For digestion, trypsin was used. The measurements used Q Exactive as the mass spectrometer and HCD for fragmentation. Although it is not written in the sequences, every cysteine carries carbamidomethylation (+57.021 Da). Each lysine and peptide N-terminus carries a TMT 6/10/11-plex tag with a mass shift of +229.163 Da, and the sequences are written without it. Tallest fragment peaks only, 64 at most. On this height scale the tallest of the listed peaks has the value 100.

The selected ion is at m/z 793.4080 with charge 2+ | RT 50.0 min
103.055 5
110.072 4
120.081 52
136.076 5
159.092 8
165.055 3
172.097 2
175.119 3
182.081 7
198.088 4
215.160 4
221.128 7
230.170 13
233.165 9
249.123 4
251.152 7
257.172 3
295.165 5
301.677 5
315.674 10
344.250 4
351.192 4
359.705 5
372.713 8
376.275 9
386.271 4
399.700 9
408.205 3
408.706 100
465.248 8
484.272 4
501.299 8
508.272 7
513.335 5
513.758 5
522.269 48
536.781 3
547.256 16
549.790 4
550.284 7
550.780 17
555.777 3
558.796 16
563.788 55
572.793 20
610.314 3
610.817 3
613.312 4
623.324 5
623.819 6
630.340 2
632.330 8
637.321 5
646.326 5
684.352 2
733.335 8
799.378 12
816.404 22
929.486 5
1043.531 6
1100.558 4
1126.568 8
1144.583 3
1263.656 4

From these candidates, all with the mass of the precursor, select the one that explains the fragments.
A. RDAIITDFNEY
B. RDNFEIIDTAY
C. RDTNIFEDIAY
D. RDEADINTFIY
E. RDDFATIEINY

D, that is, RDEADINTFIY. The b and y ions that match come to 3 for A, 3 for B, 4 for C, 14 for D and 3 for E.

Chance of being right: 0.99
Assignments: y1 (182.08), y2 (295.17), b1 (386.27), b2 (501.30), b3 (630.34), b5 (816.40), b5++ (408.71), b6 (929.49), b6++ (465.25), b7 (1043.53), b7++ (522.27), b8 (1144.58), b8++ (572.79), b9++ (646.33), b2-NH3 (484.27), b3-NH3 (613.31), b4-NH3 (684.35), b5-NH3 (799.38), b5-H2O++ (399.70), b7-NH3++ (513.76), b8-H2O (1126.57), b8-H2O++ (563.79), b9-H2O++ (637.32), TF-CO internal (221.13), TF internal (249.12), immonium F (120.08), immonium Y (136.08), cleaved tag (230.17)